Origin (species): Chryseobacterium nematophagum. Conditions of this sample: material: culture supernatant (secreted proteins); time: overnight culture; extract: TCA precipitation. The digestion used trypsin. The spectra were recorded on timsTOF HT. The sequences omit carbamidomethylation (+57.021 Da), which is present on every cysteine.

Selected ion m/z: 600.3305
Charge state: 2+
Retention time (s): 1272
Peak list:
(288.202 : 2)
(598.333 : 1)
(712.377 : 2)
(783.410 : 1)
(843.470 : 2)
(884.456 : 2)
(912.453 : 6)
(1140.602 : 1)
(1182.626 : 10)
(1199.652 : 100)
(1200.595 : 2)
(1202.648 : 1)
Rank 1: RAEQINAEIR
Confidence in the match: probable
Theoretical neutral mass: 1198.6418 Da | Matched intensity: 88% | Backbone bonds with an ion: 5 of 9 | Species: Chryseobacterium nematophagum
Peak labels: 1199.652 = prec, 912.453 = b8, 884.456 = a8, 288.202 = y2, 712.377 = b6, 843.470 = y7, 598.333 = b5, 783.410 = b7